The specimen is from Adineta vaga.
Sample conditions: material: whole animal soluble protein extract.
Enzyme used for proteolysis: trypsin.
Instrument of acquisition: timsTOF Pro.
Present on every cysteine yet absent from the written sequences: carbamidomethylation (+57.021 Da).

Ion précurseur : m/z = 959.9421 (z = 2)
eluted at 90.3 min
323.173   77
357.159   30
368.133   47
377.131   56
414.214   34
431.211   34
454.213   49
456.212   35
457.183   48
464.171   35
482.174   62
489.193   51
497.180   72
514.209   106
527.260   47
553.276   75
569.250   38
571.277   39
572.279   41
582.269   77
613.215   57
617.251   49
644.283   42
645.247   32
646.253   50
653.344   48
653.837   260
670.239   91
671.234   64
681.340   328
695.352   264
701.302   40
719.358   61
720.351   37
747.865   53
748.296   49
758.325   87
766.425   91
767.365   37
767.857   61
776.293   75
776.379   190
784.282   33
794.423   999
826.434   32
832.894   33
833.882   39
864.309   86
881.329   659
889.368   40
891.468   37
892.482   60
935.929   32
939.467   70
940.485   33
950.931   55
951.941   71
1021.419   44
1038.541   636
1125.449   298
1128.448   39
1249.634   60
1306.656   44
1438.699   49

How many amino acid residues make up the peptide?
Its length is 18 residues.

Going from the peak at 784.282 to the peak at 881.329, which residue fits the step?
The peaks are 97.047 apart, matching proline (P) with residue mass 97.053.

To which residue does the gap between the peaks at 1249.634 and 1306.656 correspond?
Peak-to-peak difference 57.022; matches glycine (G), residue mass 57.021.

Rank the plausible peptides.
VPPQMQLPFPNGMGGMMS
Posterior probability: 99%

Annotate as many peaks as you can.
{"368.13": "y3", "482.17": "y5", "613.22": "y6", "670.24": "y7", "784.28": "y8", "881.33": "y9", "1125.45": "y11", "553.28": "b5", "681.34": "b6", "794.42": "b7", "891.47": "b8", "1038.54": "b9", "1249.63": "b11", "1306.66": "b12", "464.17": "y5-H2O", "864.31": "y9-NH3", "653.34": "a6", "766.43": "a7", "950.93": "parent-H2O(2+)", "323.17": "PPQ internal", "357.16": "PQM internal", "377.13": "MGGM internal", "454.21": "PPQM internal", "457.18": "PNGMG internal", "514.21": "PNGMGG internal", "582.27": "PPQMQ internal", "644.28": "PFPNGM internal", "695.35": "PPQMQL internal"}